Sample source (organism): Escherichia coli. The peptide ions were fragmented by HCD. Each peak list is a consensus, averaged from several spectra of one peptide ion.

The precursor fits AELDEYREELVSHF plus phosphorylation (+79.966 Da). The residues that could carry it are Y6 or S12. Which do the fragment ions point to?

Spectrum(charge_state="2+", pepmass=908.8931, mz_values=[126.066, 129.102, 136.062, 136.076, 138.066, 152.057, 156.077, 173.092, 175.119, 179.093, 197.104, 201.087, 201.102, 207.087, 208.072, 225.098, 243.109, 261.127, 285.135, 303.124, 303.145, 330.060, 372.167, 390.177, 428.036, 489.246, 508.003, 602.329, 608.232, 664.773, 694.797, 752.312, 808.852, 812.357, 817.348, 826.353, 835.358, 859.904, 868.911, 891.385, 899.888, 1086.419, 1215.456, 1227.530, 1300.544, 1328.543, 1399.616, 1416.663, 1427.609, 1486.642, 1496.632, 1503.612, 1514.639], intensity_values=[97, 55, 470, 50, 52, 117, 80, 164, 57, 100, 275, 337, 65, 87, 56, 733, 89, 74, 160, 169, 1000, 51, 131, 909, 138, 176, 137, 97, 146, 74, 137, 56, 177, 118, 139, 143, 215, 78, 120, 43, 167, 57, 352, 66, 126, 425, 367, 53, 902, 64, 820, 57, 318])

Y6 accounts for y3+ at 390.177, b10+ at 1328.543 and b11+ at 1427.609, which S12 cannot do. Site = Y6; peptide = AELDEY[Phospho]REELVSHF.

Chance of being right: 99%
Peak annotations: 136.08 (immonium Y), 173.09 (a2+), 197.10 (SH-CO internal), 201.09 (b2+), 207.09 (SH-H2O internal), 225.10 (SH internal), 285.14 (y2-H2O+), 303.15 (y2+), 372.17 (y3-H2O+), 390.18 (y3+), 489.25 (y4+), 602.33 (y5+), 608.23 (b9++), 664.77 (b10++), 694.80 (y10++), 752.31 (y11++), 808.85 (y12++), 817.35 (b13-H2O++), 826.35 (b13++), 859.90 (p-H3PO4++), 899.89 (p-H2O++), 1086.42 (b8+), 1215.46 (b9+), 1300.54 (a10+), 1328.54 (b10+), 1399.62 (a11+), 1427.61 (b11+), 1486.64 (a12+), 1496.63 (b12-H2O+), 1503.61 (y11+), 1514.64 (b12+)